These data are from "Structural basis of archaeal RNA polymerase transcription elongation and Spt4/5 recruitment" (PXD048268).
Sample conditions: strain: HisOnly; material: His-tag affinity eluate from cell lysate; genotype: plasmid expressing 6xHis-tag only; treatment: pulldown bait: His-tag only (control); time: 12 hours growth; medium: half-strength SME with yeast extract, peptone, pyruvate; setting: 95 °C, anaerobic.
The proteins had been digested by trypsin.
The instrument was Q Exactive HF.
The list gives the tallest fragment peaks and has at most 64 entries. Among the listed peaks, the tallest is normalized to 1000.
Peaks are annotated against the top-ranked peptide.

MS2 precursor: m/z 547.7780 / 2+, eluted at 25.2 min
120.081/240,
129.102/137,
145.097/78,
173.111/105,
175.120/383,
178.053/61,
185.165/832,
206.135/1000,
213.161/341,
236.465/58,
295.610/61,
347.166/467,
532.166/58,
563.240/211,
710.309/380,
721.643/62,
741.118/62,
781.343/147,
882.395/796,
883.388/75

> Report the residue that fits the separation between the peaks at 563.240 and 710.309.
It works out to 147.069, which fits phenylalanine (F) (residue mass 147.068).

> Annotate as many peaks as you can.
  120.08 Imm-F
  175.12 y(1)
  185.17 a(2)
  213.16 b(2)
  347.17 y(3)
  563.24 y(5)
  710.31 y(6)
  781.34 y(7)
  882.40 y(8)

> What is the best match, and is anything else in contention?
IVTAFTDGDR
Estimated confidence: 99%
Alternatives: none found